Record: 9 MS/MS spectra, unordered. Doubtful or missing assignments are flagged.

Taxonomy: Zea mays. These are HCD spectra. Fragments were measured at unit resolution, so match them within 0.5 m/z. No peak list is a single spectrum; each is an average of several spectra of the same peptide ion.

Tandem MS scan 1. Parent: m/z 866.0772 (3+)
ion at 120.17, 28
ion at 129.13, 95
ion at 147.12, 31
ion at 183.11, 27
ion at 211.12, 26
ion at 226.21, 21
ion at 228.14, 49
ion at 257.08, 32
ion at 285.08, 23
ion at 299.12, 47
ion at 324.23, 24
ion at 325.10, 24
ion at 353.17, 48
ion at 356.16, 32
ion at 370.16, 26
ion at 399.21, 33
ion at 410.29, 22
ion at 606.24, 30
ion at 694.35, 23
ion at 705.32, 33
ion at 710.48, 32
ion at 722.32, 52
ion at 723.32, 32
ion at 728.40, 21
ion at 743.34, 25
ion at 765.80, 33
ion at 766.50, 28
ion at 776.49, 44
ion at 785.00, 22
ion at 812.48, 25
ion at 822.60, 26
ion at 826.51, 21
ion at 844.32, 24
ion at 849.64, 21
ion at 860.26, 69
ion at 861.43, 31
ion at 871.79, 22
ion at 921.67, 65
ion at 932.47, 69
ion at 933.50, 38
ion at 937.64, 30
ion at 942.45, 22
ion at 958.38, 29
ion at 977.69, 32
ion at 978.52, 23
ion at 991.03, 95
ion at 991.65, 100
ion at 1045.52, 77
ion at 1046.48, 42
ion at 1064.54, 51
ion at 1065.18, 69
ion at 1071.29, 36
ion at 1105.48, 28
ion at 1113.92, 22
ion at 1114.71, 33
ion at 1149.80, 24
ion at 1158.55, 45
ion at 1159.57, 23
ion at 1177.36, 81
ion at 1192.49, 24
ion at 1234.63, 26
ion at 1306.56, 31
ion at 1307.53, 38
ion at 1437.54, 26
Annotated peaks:
* 120.17 = immonium F
* 129.13 = y1-H2O
* 147.12 = y1
* 257.08 = y2-H2O
* 410.29 = b7 2+
* 606.24 = y5
* 705.32 = b6-NH3
* 722.32 = b6
* 743.34 = y6
* 776.49 = y13 2+
* 844.32 = y7
* 860.26 = precursor-H2O 3+
* 932.47 = b8
* 933.50 = b8 isotope
* 958.38 = y8
* 1045.52 = b9
* 1046.48 = b9 isotope
* 1105.48 = y9
* 1158.55 = b10
* 1159.57 = b10 isotope
* 1192.49 = y10
* 1234.63 = y21 2+
* 1307.53 = y11
Best hit: KYGC[Carbamidomethyl]NVPLLLMN[Deamidated]SFNTHDDTQK (0.80) or KYGC[Carbamidomethyl]N[Deamidated]VPLLLMNSFNTHDDTQK (0.20)
Positional isomers that this scan does not fully resolve.

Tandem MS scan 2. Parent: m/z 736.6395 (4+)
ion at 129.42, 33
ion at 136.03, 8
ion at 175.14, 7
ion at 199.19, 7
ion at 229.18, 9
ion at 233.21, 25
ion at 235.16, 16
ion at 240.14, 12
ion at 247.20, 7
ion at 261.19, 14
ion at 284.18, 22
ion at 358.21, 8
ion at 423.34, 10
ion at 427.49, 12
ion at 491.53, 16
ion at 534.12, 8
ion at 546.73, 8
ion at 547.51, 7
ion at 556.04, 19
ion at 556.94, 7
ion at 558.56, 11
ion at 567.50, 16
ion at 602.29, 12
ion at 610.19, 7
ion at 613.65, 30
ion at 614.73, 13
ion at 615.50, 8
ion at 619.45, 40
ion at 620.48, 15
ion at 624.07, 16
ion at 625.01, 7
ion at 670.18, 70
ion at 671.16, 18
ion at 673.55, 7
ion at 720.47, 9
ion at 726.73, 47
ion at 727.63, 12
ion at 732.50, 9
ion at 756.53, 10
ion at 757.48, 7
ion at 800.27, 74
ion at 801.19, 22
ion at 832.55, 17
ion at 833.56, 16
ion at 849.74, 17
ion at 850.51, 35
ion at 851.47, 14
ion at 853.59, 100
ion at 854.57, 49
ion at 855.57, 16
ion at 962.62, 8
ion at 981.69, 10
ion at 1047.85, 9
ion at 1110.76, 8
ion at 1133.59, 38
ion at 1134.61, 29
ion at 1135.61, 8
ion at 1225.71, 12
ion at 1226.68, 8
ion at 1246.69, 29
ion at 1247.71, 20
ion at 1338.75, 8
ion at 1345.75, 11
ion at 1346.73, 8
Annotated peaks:
* 175.14 = y1
* 284.18 = b3-NH3
* 423.34 = y3
* 427.49 = y7 2+
* 491.53 = y8 2+
* 556.04 = y9 2+
* 567.50 = b11 2+
* 613.65 = y10 2+
* 619.45 = y5
* 620.48 = y5 isotope
* 624.07 = b12 2+
* 670.18 = y11 2+
* 673.55 = b13 2+
* 720.47 = b7-NH3
* 726.73 = y12 2+
* 732.50 = precursor-H2O 4+
* 756.53 = y6
* 800.27 = y13 2+
* 832.55 = b8-H2O
* 849.74 = y14 2+
* 850.51 = b8
* 851.47 = b8 isotope
* 853.59 = y7
* 854.57 = y7 isotope
* 981.69 = y8
* 1047.85 = y18 2+
* 1110.76 = y9
* 1133.59 = b11
* 1134.61 = b11 isotope
* 1225.71 = y10
* 1226.68 = y10 isotope
* 1246.69 = b12
* 1247.71 = b12 isotope
* 1338.75 = y11
* 1345.75 = b13
* 1346.73 = b13 isotope
Best hit: GNETPHTIPADLVFIIDEKPHPVFTR (0.99)
PTMs: none
Calculated monoisotopic mass: 2942.5290 Da
Matched intensity: 72%
Order not shown by the fragments: G1-I8, P9-D11, P22-V23, F24-T25

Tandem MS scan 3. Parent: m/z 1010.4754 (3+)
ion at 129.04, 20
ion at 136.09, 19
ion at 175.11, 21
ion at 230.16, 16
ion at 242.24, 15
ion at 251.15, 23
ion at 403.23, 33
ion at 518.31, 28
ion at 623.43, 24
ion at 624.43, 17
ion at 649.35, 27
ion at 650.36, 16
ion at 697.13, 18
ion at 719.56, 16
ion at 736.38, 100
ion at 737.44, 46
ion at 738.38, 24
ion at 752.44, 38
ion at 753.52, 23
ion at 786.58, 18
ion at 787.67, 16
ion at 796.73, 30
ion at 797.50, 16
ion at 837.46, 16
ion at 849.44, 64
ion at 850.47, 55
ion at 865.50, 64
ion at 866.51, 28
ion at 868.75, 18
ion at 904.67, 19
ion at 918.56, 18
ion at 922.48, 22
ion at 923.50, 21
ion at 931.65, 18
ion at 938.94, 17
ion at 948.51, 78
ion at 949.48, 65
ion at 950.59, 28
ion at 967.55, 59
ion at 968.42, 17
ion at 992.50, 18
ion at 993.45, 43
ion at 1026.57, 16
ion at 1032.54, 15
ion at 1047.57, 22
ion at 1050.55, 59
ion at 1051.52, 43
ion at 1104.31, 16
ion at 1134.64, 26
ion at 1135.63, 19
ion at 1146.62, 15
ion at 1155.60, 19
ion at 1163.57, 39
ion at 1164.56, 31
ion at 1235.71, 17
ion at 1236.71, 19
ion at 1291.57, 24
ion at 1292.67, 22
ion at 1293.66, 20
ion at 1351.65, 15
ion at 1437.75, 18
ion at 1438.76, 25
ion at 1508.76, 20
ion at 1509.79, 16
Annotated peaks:
* 175.11 = y1
* 251.15 = b2
* 403.23 = y3
* 518.31 = y4
* 623.43 = b5
* 649.35 = y5
* 719.56 = y13 2+
* 736.38 = y6
* 737.44 = y6 isotope
* 752.44 = b6
* 753.52 = b6 isotope
* 796.73 = b14 2+
* 837.46 = a7
* 849.44 = y7
* 865.50 = b7
* 866.51 = b7 isotope
* 922.48 = b8
* 948.51 = y8
* 1032.54 = b9-H2O or b19-H2O 2+
* 1047.57 = y9
* 1050.55 = b9
* 1051.52 = b9 isotope
* 1134.64 = y10
* 1135.63 = y10 isotope
* 1146.62 = b10-NH3
* 1163.57 = b10
* 1164.56 = b10 isotope
* 1235.71 = y11
* 1437.75 = y13
* 1508.76 = y14
* 1509.79 = y14 isotope
Best hit: HLNEEELGQLQ[Deamidated]TQASDTSVVLSMDNNR (0.45) or HLNEEELGQLQTQ[Deamidated]ASDTSVVLSMDNNR (0.35) or HLNEEELGQ[Deamidated]LQTQASDTSVVLSMDNNR (0.15)
Positional isomers that this scan does not fully resolve.

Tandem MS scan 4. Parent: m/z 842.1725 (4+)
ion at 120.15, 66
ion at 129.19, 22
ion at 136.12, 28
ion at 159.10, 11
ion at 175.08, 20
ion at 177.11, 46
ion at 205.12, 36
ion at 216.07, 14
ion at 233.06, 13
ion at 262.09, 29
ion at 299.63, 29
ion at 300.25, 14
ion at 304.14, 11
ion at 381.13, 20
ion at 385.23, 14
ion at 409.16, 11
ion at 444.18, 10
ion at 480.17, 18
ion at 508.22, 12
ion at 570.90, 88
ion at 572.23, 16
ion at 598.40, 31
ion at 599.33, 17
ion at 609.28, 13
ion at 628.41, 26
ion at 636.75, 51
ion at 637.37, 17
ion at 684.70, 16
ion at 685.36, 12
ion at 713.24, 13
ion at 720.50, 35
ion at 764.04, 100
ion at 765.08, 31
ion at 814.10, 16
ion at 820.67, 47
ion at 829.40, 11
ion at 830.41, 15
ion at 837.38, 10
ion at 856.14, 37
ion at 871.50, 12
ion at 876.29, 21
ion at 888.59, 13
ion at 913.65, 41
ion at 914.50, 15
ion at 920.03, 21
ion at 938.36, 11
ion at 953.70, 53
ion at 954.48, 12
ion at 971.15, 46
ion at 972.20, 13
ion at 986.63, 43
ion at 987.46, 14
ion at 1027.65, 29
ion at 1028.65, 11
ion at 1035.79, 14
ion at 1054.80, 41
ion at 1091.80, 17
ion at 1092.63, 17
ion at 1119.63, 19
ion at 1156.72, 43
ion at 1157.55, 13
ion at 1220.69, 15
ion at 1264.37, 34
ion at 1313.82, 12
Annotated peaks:
* 120.15 = immonium F
* 175.08 = y1
* 177.11 = a2
* 205.12 = b2
* 262.09 = b3
* 385.23 = y3
* 409.16 = b4
* 508.22 = b5
* 570.90 = y10 2+ or y16 3+
* 598.40 = y5
* 609.28 = b6
* 628.41 = y11 2+
* 713.24 = y6 or b13 2+
* 720.50 = y13 2+
* 764.04 = y14 2+
* 820.67 = y15 2+
* 856.14 = y16 2+
* 876.29 = y24 3+
* 913.65 = y17 2+
* 920.03 = y25 3+
* 953.70 = y26 3+
* 971.15 = y18 2+
* 986.63 = y27 3+
* 1027.65 = y19 2+
* 1035.79 = y28 3+
* 1054.80 = y29 3+ or b10
* 1156.72 = y21 2+
* 1220.69 = y22 2+
* 1264.37 = y23 2+
* 1313.82 = y24 2+
Best hit: GFGFVTMVSKEELDDAISALDGQELDGRPLR (0.99)
PTMs: none
Calculated monoisotopic mass: 3364.6609 Da
Matched intensity: 65%
Order not shown by the fragments: G1-F2, A19-L20, D21-D26, G27-R28, P29-L30

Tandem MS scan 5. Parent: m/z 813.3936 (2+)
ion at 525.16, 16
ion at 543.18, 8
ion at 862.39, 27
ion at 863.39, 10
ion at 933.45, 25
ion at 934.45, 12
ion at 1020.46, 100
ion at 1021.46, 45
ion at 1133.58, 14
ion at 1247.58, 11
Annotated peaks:
* 862.39 = y9
* 863.39 = y9 isotope
* 933.45 = y10
* 934.45 = y10 isotope
* 1020.46 = y11
* 1021.46 = y11 isotope
* 1133.58 = y12
* 1247.58 = y13
Best hit: GSSM[Oxidation]NISASSNSLVGAK (0.90)
PTMs: oxidation on M4
Calculated monoisotopic mass: 1624.7726 Da
Matched intensity: 91%
Order not shown by the fragments: G1-M4, S9-K17

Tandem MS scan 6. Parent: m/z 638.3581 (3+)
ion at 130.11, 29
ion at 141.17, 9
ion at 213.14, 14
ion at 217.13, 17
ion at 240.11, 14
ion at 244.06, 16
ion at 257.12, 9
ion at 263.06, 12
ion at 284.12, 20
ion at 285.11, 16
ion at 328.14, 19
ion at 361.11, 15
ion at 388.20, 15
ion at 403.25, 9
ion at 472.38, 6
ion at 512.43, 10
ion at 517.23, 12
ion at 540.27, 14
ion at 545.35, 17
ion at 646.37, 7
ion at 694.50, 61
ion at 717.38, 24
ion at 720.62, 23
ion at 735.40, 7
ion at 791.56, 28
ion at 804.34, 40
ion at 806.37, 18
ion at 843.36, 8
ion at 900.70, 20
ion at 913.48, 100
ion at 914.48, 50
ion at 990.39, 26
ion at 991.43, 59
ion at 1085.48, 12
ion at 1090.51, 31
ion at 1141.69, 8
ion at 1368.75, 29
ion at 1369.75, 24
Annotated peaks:
* 130.11 = y1-NH3
* 244.06 = y3-NH3 or b2-NH3
* 403.25 = b4
* 512.43 = y10-H2O 2+
* 517.23 = a6
* 540.27 = b11-H2O 2+
* 545.35 = b6
* 717.38 = y7
* 720.62 = y14 2+
* 791.56 = y16 2+
* 900.70 = y18 2+
* 913.48 = y9
* 914.48 = y9 isotope
* 1368.75 = y13
* 1369.75 = y13 isotope
Best hit: IM[Oxidation]AAAAPMVKPVTLELGGK (0.50) or IMASAAPMVKPVTLELGGK (0.40)
The fragments do not clearly separate these candidates.

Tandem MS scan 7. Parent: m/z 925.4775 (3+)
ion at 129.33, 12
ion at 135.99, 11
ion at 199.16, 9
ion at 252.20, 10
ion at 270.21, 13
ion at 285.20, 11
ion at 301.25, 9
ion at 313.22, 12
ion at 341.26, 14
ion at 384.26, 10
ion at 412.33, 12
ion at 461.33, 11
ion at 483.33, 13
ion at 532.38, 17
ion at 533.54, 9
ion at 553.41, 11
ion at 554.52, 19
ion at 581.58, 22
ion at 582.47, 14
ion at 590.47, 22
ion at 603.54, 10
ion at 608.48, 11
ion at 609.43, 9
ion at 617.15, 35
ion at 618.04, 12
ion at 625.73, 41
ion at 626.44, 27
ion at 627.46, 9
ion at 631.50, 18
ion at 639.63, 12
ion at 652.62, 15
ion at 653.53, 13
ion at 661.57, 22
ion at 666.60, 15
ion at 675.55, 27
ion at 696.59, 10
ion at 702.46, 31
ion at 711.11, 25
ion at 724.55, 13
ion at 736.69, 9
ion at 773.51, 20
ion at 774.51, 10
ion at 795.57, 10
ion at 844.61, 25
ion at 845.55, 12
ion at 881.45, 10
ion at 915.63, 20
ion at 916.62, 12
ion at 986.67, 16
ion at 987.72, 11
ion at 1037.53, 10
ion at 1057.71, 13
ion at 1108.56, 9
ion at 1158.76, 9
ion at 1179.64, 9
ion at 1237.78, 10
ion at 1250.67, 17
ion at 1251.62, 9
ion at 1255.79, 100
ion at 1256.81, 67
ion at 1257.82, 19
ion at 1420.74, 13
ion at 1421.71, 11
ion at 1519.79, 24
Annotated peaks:
* 301.25 = b3
* 384.26 = b9 2+
* 461.33 = y5
* 532.38 = y6
* 590.47 = b14 2+
* 625.73 = b15 2+
* 631.50 = y7
* 666.60 = b16-H2O 2+
* 675.55 = b16 2+
* 702.46 = y8
* 711.11 = b17 2+
* 773.51 = y9
* 774.51 = y9 isotope
* 844.61 = y10
* 845.55 = y10 isotope
* 881.45 = b10
* 915.63 = y11
* 916.62 = y11 isotope
* 986.67 = y12
* 987.72 = y12 isotope
* 1037.53 = b12
* 1057.71 = y13
* 1108.56 = b13
* 1158.76 = y14
* 1179.64 = b14
* 1237.78 = y30 2+ or y15-H2O
* 1250.67 = b15
* 1251.62 = b15 isotope
* 1255.79 = y15
* 1256.81 = y15 isotope
* 1420.74 = b17
* 1421.71 = b17 isotope
* 1519.79 = b18
Best hit: GQN[Deamidated]GSAGGHNGVAAAVAVPTAAAAAAVATAAAK (0.70) or GQ[Deamidated]NGSAGGHNGVAAAVAVPTAAAAAAVATAAAK (0.25)
Positional isomers that this scan does not fully resolve.

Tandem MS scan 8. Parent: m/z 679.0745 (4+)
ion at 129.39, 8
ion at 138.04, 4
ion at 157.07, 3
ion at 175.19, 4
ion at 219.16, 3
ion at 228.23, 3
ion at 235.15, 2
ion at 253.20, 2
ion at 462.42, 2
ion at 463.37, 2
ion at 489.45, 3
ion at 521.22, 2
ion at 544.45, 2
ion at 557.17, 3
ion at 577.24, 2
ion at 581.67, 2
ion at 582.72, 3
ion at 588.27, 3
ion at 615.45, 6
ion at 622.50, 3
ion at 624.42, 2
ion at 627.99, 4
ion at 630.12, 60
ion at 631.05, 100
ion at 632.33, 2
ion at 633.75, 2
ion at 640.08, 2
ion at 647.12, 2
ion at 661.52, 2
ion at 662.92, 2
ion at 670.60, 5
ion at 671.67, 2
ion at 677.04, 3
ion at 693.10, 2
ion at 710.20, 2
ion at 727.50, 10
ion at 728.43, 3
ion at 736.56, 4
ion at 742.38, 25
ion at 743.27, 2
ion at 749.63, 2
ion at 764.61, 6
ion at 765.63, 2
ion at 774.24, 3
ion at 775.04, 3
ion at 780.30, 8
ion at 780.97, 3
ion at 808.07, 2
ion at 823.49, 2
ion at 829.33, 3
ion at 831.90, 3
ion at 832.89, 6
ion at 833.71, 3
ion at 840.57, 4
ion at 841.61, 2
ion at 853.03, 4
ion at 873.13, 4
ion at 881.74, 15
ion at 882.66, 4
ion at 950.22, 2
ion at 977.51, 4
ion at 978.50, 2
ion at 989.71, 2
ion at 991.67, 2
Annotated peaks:
* 175.19 = y1
* 228.23 = b3
* 462.42 = y4
* 727.50 = y7
* 728.43 = y7 isotope
* 742.38 = y21 3+
* 840.57 = y8
* 841.61 = y8 isotope
* 881.74 = y17 2+
Best hit: GVAM[Oxidation]NPVEHPHGGGNHQ[Deamidated]HIGHASTVR (0.35) or GVAM[Oxidation]N[Deamidated]PVEHPHGGGNHQHIGHASTVR (0.35) or GVAM[Oxidation]NPVEHPHGGGN[Deamidated]HQHIGHASTVR (0.25)
Positional isomers that this scan does not fully resolve.

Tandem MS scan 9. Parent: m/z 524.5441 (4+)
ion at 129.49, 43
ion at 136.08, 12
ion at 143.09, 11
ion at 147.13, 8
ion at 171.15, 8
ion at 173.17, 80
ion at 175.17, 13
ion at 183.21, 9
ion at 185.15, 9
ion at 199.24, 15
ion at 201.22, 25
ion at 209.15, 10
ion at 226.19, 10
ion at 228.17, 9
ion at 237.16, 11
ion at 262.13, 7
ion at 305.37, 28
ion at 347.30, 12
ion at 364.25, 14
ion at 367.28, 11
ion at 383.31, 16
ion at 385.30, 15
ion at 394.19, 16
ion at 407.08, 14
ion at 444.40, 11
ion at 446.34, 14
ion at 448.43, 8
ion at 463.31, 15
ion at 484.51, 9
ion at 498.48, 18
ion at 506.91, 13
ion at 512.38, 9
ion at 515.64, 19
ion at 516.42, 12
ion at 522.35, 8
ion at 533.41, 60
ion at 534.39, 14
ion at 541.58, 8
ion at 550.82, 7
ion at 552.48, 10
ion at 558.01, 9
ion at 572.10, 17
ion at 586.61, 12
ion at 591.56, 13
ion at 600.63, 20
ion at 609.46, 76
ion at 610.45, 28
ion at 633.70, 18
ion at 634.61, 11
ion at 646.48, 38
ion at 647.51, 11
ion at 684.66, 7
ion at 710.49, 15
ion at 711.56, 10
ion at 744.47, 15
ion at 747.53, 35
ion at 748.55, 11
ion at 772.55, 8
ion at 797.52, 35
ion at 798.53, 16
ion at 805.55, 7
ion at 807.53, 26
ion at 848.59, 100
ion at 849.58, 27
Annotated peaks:
* 147.13 = y1
* 228.17 = b2 or y2-H2O
* 305.37 = y5 2+
* 383.31 = y3
* 444.40 = b4
* 498.48 = b10 2+
* 512.38 = y4
* 550.82 = y10 2+
* 572.10 = b11 2+
* 600.63 = b12 2+
* 609.46 = y5
* 610.45 = y5 isotope
* 684.66 = b14-H2O 2+
* 710.49 = y6
* 797.52 = y7
* 798.53 = y7 isotope
Best hit: KVTDKPVAVGFGVSTPEHVK (0.99)
PTMs: none
Calculated monoisotopic mass: 2094.1473 Da
Matched intensity: 27%
Order not shown by the fragments: K1-D4, K5-G10, H18-V19